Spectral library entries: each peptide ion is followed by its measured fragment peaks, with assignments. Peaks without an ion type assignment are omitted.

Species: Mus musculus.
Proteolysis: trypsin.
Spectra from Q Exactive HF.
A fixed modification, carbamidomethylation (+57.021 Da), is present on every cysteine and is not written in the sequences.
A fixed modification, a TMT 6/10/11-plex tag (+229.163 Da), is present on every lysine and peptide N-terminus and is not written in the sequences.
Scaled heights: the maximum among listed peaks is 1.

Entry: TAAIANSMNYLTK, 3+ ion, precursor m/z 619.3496
104.05 <0.241>(imm. M) 136.08 <0.424>(imm. Y) 184.07 <0.091>(NS-H2O internal) 186.09 <0.109>(AN internal) 202.08 <0.061>(NS internal)
230.17 <0.824>(intact tag) 250.12 <0.099>(NY-CO internal) 278.11 <0.071>(NY internal) 331.22 <0.092>(b1) 376.28 <0.634>(y1)
402.26 <0.226>(b2) 445.30 <0.073>(a3) 473.29 <0.937>(b3) 477.32 <1.000>(y2) 558.38 <0.096>(a4)
572.40 <0.063>(y3-H2O) 586.38 <0.969>(b4) 590.41 <0.472>(y3) 657.41 <0.680>(b5) 753.47 <0.171>(y4)
771.46 <0.318>(b6) 830.50 <0.072>(a7) 840.48 <0.182>(b7-H2O) 858.49 <0.219>(b7) 867.51 <0.137>(y5)
Confidence: high

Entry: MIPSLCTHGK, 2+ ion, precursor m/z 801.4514
110.07 <0.069>(imm. H) 185.09 <0.031>(PS internal) 230.17 <0.812>(intact tag) 298.18 <0.032>(IPS internal) 333.22 <0.351>(a1)
361.21 <1.000>(b1) 376.28 <0.139>(y1) 433.30 <0.343>(y2) 446.30 <0.190>(a2) 474.30 <0.393>(b2)
570.36 <0.233>(y3) 658.38 <0.066>(b4) 671.41 <0.213>(y4) 696.32 <0.045>(PSLCTH internal) 771.46 <0.043>(b5)
831.44 <0.100>(y5) 931.50 <0.043>(b6) 944.52 <0.048>(y6) 1031.55 <0.049>(y7) 1110.59 <0.034>(y8-H2O)
1128.60 <0.318>(y8) 1241.69 <0.039>(y9)
Confidence: high

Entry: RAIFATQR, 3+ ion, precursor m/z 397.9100
112.09 <0.072>(imm. R-NH3) 120.08 <0.702>(imm. F) 158.09 <0.062>(y1-NH3) 175.12 <0.223>(y1) 193.64 <0.068>(b1++)
230.17 <1.000>(intact tag) 404.23 <0.056>(y3) 440.28 <0.124>(b2-NH3) 475.26 <0.092>(y4) 553.37 <0.067>(b3-NH3)
622.33 <0.069>(y5)
Confidence: high

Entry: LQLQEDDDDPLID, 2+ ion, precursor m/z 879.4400
101.07 <0.097>(imm. Q) 183.15 <0.610>(PL-CO internal) 211.14 <0.389>(PL internal) 230.17 <0.890>(intact tag) 231.06 <0.133>(DD internal)
247.13 <0.129>(y2) 315.26 <0.184>(a1) 343.25 <0.409>(b1) 346.09 <0.091>(DDD internal) 471.31 <1.000>(b2)
556.40 <0.185>(a3) 584.40 <0.661>(b3) 684.46 <0.130>(a4) 712.46 <0.634>(b4) 841.50 <0.281>(b5)
956.53 <0.214>(b6) 1071.55 <0.127>(b7) 1186.58 <0.228>(b8) 1283.60 <0.152>(b9-H2O) 1301.61 <0.779>(b9)
Confidence: high

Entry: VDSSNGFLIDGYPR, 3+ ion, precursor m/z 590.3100
120.08 <1.000>(imm. F) 136.08 <0.179>(imm. Y) 158.09 <0.074>(y1-NH3) 175.12 <0.129>(y1) 229.12 <0.040>(ID internal)
230.17 <0.249>(intact tag) 255.15 <0.527>(y2-NH3) 272.17 <0.164>(y2) 286.14 <0.050>(IDG internal) 301.24 <0.067>(a1)
329.24 <0.125>(b1) 444.27 <0.285>(b2) 492.26 <0.774>(y4) 513.29 <0.042>(b3-H2O) 531.30 <0.149>(b3)
600.32 <0.104>(b4-H2O) 607.28 <0.327>(y5) 618.33 <0.163>(b4) 704.38 <0.049>(a5) 720.37 <0.266>(y6)
732.37 <0.219>(b5) 761.40 <0.089>(a6) 771.39 <0.076>(b6-H2O) 789.40 <0.571>(b6) 833.45 <0.142>(y7)
908.47 <0.192>(a7) 919.44 <0.045>(b7-NH3) 936.47 <0.154>(b7)
Confidence: high

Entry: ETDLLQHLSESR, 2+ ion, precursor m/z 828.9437
101.07 <0.093>(imm. Q) 110.07 <0.732>(imm. H) 112.09 <0.077>(imm. R-NH3) 158.09 <0.070>(y1-NH3) 175.12 <0.310>(y1)
223.16 <0.112>(HL-CO internal) 230.17 <0.583>(intact tag) 245.12 <0.086>(y2-NH3) 251.15 <0.183>(HL internal) 262.15 <0.456>(y2)
331.22 <0.273>(a1) 359.21 <0.311>(b1) 379.21 <0.088>(LQH internal) 432.27 <0.066>(a2) 460.26 <0.109>(b2)
478.23 <0.116>(y4) 533.79 <0.162>(b7++) 575.29 <1.000>(b3) 591.31 <0.118>(y5) 688.37 <0.539>(b4)
728.37 <0.167>(y6) 773.46 <0.092>(a5) 801.46 <0.463>(b5) 820.44 <0.074>(precursor-NH3++) 856.43 <0.152>(y7)
901.52 <0.085>(a6) 929.52 <0.684>(b6) 969.51 <0.128>(y8) 1066.57 <0.117>(b7) 1082.60 <0.437>(y9)
1197.62 <0.077>(y10) 1298.67 <0.177>(y11)
Confidence: high